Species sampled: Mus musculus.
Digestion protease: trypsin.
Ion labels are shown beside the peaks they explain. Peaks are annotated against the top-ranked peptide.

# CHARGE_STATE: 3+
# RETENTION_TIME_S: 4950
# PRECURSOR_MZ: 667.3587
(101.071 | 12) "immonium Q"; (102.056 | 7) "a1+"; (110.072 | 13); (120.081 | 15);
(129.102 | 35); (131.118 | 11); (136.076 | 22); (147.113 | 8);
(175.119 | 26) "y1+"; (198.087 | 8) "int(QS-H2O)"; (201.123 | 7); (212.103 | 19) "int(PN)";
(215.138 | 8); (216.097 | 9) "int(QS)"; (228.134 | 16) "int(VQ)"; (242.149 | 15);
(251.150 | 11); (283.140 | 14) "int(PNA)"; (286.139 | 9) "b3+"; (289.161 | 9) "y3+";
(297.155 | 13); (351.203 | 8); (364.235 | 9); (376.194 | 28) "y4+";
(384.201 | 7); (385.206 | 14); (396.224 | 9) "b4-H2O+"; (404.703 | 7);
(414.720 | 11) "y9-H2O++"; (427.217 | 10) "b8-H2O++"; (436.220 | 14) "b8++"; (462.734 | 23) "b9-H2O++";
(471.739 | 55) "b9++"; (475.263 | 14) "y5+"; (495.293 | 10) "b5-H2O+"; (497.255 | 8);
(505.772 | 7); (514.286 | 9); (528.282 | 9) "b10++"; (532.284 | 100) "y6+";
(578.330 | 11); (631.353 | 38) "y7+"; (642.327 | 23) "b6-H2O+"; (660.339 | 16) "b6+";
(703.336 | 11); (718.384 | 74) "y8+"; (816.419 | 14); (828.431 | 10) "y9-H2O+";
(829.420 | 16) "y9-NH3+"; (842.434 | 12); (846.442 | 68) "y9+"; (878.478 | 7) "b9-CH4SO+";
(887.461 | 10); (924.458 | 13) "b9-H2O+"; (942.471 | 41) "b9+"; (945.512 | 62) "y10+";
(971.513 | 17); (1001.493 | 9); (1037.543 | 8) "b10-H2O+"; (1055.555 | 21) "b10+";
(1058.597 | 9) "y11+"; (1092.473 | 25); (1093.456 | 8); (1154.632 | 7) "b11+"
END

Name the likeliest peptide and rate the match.
EGVKVM[Oxidation]PNAIVQSVGVSGGR (99%)